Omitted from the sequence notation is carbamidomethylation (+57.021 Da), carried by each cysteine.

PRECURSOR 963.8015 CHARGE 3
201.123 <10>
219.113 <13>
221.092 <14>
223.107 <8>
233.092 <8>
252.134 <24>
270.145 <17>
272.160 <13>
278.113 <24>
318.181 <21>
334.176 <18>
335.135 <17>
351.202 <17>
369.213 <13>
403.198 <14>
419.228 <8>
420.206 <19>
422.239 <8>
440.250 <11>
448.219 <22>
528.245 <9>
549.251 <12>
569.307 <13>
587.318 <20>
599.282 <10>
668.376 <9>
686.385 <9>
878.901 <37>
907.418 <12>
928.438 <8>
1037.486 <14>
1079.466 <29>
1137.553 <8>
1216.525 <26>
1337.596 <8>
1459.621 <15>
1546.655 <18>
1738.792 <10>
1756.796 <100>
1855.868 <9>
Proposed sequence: IGYNPATVAFVPISGWHGDNMLEGSEK
ID confidence: 60%
Lower-ranked matches: IGYNPATVAFVPISGWHGDNMLEASDK (40%)
Different peptides fit this precursor.
Observed mass: 2888.383 Da
Peak labels for the leading candidate: 201.123 is internal-TV; 219.113 is internal-AF; 221.092 is internal-GY; 252.134 is internal-PAT-H2O; 270.145 is internal-PAT; 272.160 is internal-ATV; 278.113 is internal-YN; 318.181 is internal-VAF; 334.176 is b3; 335.135 is internal-GYN; 369.213 is internal-PATV; 419.228 is internal-TVAF; 420.206 is y4; 440.250 is internal-PATVA; 448.219 is b4; 528.245 is b5-NH3; 549.251 is y5; 587.318 is internal-PATVAF; 599.282 is b6-NH3; 878.901 is y16++; 907.418 is y8; 928.438 is y17++; 1037.486 is y19++; 1079.466 is y10; 1137.553 is y21++; 1216.525 is y11; 1459.621 is y13; 1546.655 is y14; 1738.792 is y16-H2O; 1756.796 is y16; 1855.868 is y17

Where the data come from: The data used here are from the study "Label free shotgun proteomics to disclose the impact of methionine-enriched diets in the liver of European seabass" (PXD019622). Organism: Dicentrarchus labrax. Sample details: material: liver; time: 85 days of feeding. For digestion, trypsin was used. For these measurements the instrument was Q Exactive.